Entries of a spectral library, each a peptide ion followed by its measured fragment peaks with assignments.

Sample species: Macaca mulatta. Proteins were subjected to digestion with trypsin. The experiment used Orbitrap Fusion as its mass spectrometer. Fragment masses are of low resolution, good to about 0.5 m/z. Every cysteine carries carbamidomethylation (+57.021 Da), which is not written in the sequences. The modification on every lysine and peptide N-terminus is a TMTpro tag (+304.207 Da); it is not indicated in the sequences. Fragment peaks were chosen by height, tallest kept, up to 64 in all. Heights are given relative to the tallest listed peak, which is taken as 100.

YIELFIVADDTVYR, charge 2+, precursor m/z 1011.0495
468.3: 8 "b1"
538.3: 14 "y4"
539.4: 4 "y4+i"
581.4: 6 "b2"
614.2: 4
653.3: 13 "y5"
654.3: 5 "y5+i"
710.4: 7 "b3"
823.5: 11 "b4"
825.4: 4
837.8: 4
839.4: 7 "y7"
840.5: 4 "y7+i"
907.1: 3
926.3: 4
927.5: 6
930.1: 4
938.4: 8 "y8"
939.5: 4 "y8+i"
940.4: 4
940.9: 5
967.5: 4
970.6: 13 "b5"
971.6: 8 "b5+i"
972.8: 5
990.9: 14
991.6: 100
992.6: 7
993.2: 5
993.7: 7
994.6: 4
1025.2: 5
1025.6: 8
1051.6: 4 "y9"
1052.6: 8
1083.6: 11 "b6"
1084.6: 5 "b6+i"
1182.8: 13 "b7"
1183.7: 4 "b7+i"
1198.7: 3 "y10"
1199.6: 4
1234.1: 4
1311.6: 6
1312.7: 6
1368.8: 7 "b9"
1369.8: 6 "b9+i"
1408.5: 4
1409.8: 5
1440.6: 3
1442.0: 6
1483.8: 9 "b10"
1537.3: 4
1553.9: 9 "y13"
1554.9: 7 "y13+i"
1860.0: 4
1860.9: 4
1861.2: 5
1862.0: 14
1863.0: 8
1864.1: 7
1865.1: 7
1866.1: 10
1867.1: 9
1868.0: 5
Conf.: 99%